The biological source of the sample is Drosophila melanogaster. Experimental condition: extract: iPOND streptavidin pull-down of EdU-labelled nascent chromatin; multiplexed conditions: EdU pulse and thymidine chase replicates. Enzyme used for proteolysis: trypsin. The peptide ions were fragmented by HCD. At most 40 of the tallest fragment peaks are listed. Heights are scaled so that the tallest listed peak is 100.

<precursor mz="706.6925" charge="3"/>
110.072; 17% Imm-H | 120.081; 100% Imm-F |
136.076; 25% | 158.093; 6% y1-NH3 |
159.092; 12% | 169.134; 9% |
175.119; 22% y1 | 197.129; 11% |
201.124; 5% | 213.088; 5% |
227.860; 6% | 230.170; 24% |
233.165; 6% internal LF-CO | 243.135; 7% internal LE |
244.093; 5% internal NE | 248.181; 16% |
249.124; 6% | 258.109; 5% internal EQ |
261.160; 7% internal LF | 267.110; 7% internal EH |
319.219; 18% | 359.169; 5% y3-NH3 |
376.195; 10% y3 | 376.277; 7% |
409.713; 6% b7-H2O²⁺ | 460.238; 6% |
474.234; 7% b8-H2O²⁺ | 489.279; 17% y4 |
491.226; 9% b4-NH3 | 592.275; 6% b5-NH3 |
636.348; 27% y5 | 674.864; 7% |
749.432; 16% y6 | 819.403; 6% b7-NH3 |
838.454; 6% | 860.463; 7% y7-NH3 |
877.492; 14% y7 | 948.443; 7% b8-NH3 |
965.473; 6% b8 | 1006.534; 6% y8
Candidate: QLEHTLNEFEQLFLNSR [99%]
Chemical formula: C94H144N26O30
Precursor mass error: +0.7 ppm
Matched intensity: 67%
Bond coverage: 8 of 16
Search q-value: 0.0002
Measured neutral mass: 2117.056 Da
Order not shown by the fragments: Q1-E8, N15-S16